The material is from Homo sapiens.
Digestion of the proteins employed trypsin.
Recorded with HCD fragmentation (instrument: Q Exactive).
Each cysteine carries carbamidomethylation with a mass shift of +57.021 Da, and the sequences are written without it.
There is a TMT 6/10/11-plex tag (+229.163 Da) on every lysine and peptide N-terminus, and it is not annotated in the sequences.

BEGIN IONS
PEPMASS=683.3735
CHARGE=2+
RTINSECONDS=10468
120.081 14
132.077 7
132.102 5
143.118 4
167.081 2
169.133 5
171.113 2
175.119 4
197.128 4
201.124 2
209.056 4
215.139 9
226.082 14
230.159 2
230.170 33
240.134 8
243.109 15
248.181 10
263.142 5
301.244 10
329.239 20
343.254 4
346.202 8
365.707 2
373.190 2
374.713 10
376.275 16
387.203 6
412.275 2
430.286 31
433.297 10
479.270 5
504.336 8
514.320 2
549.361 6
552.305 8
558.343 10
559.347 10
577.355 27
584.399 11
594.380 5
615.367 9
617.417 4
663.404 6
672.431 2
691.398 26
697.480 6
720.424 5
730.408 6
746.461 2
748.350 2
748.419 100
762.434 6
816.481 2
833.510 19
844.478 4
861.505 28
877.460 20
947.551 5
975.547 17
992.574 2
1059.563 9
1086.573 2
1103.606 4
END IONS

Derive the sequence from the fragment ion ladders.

Precursor record: m/z 683.3735 | charge 2+ | neutral mass 1364.732 Da.

b series, read from the N-terminus, beginning at a proton (1.007):
b1 329.239: +328.232 = V with the terminal +229.16
b2 430.286: +101.047 = T
b3 577.355: +147.069 = F
b4 691.398: +114.043 = N
b5 748.419: +57.021 = G
b6 861.505: +113.086 = L/I
b7 975.547: +114.042 = N
b8 1103.606: +128.059 = Q
Remaining mass between the last b ion and MH+ - H2O: 244.12 = a mass that would fit F + P, or L/I + M

Putting the steps together: VTFNGLNQ<gap 244.12>. This is not a full sequence. Leu and Ile weigh the same, so both are written L.

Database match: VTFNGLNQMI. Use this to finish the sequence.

MI accounts for the 244.12 gap (calc. 244.125).
Its calculated mass is 1364.733 Da, and the precursor gives 1364.732.

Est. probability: 99%
Peaks accounted for: 120.081 = F immonium; 132.102 = y1; 143.118 = int GL-CO; 171.113 = int GL; 230.170 = tag ion; 243.109 = int NQ; 263.142 = y2; 301.244 = a1; 329.239 = b1; 373.190 = y3-H2O; 412.275 = b2-H2O; 430.286 = b2; 549.361 = a3; 559.347 = b3-H2O; 577.355 = b3; 663.404 = a4; 691.398 = b4; 720.424 = a5; 730.408 = b5-H2O; 748.419 = b5; 833.510 = a6; 844.478 = b6-NH3; 861.505 = b6; 947.551 = a7; 975.547 = b7; 1086.573 = b8-NH3; 1103.606 = b8